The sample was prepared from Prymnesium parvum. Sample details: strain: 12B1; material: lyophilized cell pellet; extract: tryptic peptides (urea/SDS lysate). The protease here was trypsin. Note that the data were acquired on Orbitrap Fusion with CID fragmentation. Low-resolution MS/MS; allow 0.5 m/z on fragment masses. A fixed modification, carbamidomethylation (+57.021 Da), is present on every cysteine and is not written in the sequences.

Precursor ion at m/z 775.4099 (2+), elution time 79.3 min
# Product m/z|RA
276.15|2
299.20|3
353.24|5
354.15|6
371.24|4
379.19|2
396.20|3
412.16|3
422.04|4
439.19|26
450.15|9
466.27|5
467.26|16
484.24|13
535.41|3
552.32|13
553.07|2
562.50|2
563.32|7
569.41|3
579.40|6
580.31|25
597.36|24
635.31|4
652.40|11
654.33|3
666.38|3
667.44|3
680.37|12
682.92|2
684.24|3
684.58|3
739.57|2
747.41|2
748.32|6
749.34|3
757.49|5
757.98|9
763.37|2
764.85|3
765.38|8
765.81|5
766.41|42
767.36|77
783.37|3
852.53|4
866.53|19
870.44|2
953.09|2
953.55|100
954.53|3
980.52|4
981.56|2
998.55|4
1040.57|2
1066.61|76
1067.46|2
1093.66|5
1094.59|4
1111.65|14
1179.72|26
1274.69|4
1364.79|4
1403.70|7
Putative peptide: ANGQIISVSQIYEK - 0.99
Modifications: none
Molecular formula: C68H112N18O23
Calculated monoisotopic mass: 1548.8148 Da
Mass error: -6.1 ppm
Matched intensity: 84%
Bonds covered: 11 of 13
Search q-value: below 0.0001
Protein's organism: Prymnesium parvum
Neutral mass: 1548.805 Da
Order taken from the database: A1-N2, G3-Q4
What each peak is: 953.55 = y8 | 767.36 = y6 | 1066.61 = y9 | 766.41 = precursor-H2O++ | 439.19 = y3 | 1179.72 = y10 | 580.31 = b6-NH3 | 597.36 = b6 | 866.53 = y7 | 467.26 = b5-NH3 | 1111.65 = b11 | 484.24 = b5 | 552.32 = y4 | 680.37 = y5 | 765.38 = b8-H2O | 1403.70 = b13 | 354.15 = b4-NH3 | 579.40 = b6-H2O | 466.27 = b5-H2O | 353.24 = b4-H2O | 1093.66 = b11-H2O | 371.24 = b4 | 1364.79 = y12 | 1274.69 = b12 | 852.53 = b9-H2O | 998.55 = b10 | 980.52 = b10-H2O | 666.38 = b7-H2O | 783.37 = b8 | 684.24 = b7 | 569.41 = a6 | 954.53 = y8 isotope | 276.15 = y2 | 870.44 = b9 | 682.92 = y12++ | 1067.46 = y9 isotope